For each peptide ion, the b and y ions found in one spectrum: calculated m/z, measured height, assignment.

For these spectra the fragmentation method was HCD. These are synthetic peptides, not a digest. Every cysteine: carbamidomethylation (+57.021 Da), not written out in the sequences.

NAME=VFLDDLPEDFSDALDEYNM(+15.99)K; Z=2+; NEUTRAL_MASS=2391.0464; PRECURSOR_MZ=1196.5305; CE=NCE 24
m/z (Th)	INTENSITY	ion
147.113	2.0	y1
247.144	19.0	b2
294.148	6.0	y2
360.228	8.0	b3
408.191	15.0	y3
475.255	15.0	b4
571.254	15.0	y4
590.282	44.0	b5
700.297	14.0	y5
703.366	70.0	b6
800.419	2.0	b7
815.324	27.0	y6
845.351	23.0	y14++
901.893	11.0	y15++
928.408	11.0	y7
959.407	1.0	y16++
999.445	12.0	y8
1016.920	3.0	y17++
1044.488	6.0	b9
1073.462	11.0	y18++
1114.472	11.0	y9
1146.996	2.0	y19++
1191.557	7.0	b10
1201.504	20.0	y10
1278.589	2.0	b11
1348.573	10.0	y11
1393.616	2.0	b12
1463.599	9.0	y12
1464.653	8.0	b13
1577.737	4.0	b14
1592.642	3.0	y13
1689.695	100.0	y14
1802.779	5.0	y15
1821.807	2.0	b16
1917.806	3.0	y16
1984.870	1.0	b17
$$$$

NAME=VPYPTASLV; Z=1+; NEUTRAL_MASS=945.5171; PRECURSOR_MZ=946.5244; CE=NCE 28
m/z (Th)	INTENSITY	ion
197.128	11.0	b2
231.170	1.0	y2
360.192	10.0	b3
389.239	2.0	y4
457.245	6.0	b4
558.292	9.0	b5
587.340	100.0	y6
629.329	20.0	b6
716.361	13.0	b7
750.403	20.0	y7
829.445	24.0	b8
847.456	24.0	y8
$$$$

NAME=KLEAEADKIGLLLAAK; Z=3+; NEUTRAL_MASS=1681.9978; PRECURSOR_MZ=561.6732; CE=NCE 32
m/z (Th)	INTENSITY	ion
147.113	21.8	y1
218.150	17.2	y2
242.186	8.0	b2
289.187	20.7	y3
371.229	9.2	b3
399.776	3.4	y8++
402.271	12.6	y4
442.266	4.6	b4
463.823	10.3	y9++
499.779	12.6	b9++
515.355	14.9	y5
521.337	2.3	y10++
528.290	3.4	b10++
556.856	9.2	y11++
571.309	12.6	b5
584.832	2.3	b11++
621.377	6.9	y12++
628.439	10.3	y6
641.374	5.7	b12++
642.346	12.6	b6
656.895	17.2	y13++
685.461	100.0	y7
697.916	3.4	b13++
721.417	43.7	y14++
733.435	2.3	b14++
757.373	39.1	b7
768.953	3.4	b15++
777.959	42.5	y15++
798.545	33.3	y8
885.468	23.0	b8
926.640	4.6	y9
998.552	2.3	b9
1041.667	3.4	y10
1112.704	3.4	y11
$$$$

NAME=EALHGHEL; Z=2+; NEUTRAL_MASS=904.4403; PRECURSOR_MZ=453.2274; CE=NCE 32
m/z (Th)	INTENSITY	ion
132.102	66.0	y1
201.087	61.9	b2
296.646	84.5	y5++
323.159	38.1	b6++
353.188	33.0	y6++
387.680	55.7	b7++
388.706	25.8	y7++
398.203	64.9	y3
455.225	89.7	y4
508.251	20.6	b5
592.284	100.0	y5
645.310	53.6	b6
705.368	25.8	y6
774.353	34.0	b7
776.405	16.5	y7
$$$$

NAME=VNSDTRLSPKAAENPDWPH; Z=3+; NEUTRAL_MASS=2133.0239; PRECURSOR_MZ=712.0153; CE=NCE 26
m/z (Th)	INTENSITY	ion
156.077	46.7	y1
214.119	20.0	b2
253.130	100.0	y2
439.209	20.0	y3
585.317	26.7	b11++
620.836	13.3	b12++
631.302	13.3	y11++
651.289	40.0	y5
685.357	13.3	b13++
742.379	26.7	b14++
765.331	20.0	y6
848.418	66.7	b16++
859.934	6.7	y15++
873.442	33.3	b8
894.374	13.3	y7
941.458	46.7	b17++
960.964	20.0	y17++
965.411	13.3	y8
1017.985	13.3	y18++
1036.448	13.3	y9
$$$$

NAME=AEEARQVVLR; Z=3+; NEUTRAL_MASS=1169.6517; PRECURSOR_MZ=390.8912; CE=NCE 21
m/z (Th)	INTENSITY	ion
201.087	14.0	b2
288.203	2.0	y2
343.167	1.0	b6++
385.753	2.0	y6++
387.271	6.0	y3
421.272	14.0	y7++
485.793	100.0	y8++
550.315	31.0	y9++
685.326	1.0	b6
$$$$

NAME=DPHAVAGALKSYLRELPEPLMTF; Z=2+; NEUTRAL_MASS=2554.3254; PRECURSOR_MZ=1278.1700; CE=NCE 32
m/z (Th)	INTENSITY	ion
350.146	17.0	b3
398.174	3.0	y3
421.183	24.0	b4
520.251	19.0	b5
591.289	8.0	b6
608.311	23.0	y5
648.310	3.0	b7
719.347	8.0	b8
804.928	3.0	b15++
832.431	6.0	b9
834.407	15.0	y7
861.470	4.0	b16++
947.491	3.0	y8
974.518	7.0	b18++
1068.082	6.0	y19++
1079.586	5.0	b20++
1103.601	10.0	y20++
1145.107	4.0	b21++
1172.130	53.0	y21++
1195.630	4.0	b22++
1220.656	100.0	y22++
1232.634	3.0	y10
$$$$

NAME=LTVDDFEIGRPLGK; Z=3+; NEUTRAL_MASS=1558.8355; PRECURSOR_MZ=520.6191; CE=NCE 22
m/z (Th)	INTENSITY	ion
215.139	19.0	b2
508.798	3.0	y9++
566.311	6.0	y10++
623.825	27.0	y11++
627.394	2.0	y6
673.359	100.0	y12++
723.883	42.0	y13++
740.478	1.0	y7
$$$$

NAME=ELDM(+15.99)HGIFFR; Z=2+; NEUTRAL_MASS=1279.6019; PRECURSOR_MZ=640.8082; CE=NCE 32
m/z (Th)	INTENSITY	ion
175.119	19.0	y1
243.134	5.0	b2
322.187	13.0	y2
358.161	9.0	b3
388.714	36.0	y6++
462.231	18.0	y7++
469.256	33.0	y3
505.196	1.0	b4
519.745	17.0	y8++
576.287	9.0	y9++
582.340	16.0	y4
639.361	100.0	y5
642.255	3.0	b5
699.277	3.0	b6
776.420	43.0	y6
812.361	3.0	b7
923.456	4.0	y7
1038.483	7.0	y8
$$$$

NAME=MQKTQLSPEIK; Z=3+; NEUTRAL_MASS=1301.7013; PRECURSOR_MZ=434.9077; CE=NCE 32
m/z (Th)	INTENSITY	ion
147.113	54.0	y1
243.650	17.0	y4++
260.106	16.0	b2
260.197	90.0	y2
287.166	4.0	y5++
309.157	2.0	b5++
365.699	1.0	b6++
388.201	3.0	b3
389.239	9.0	y3
457.742	1.0	b8++
458.261	1.0	y8++
486.292	100.0	y4
489.249	5.0	b4
522.308	19.0	y9++
573.324	62.0	y5
586.338	5.0	y10++
617.308	8.0	b5
686.408	26.0	y6
730.392	3.0	b6
814.467	11.0	y7
817.424	3.0	b7
915.515	31.0	y8
$$$$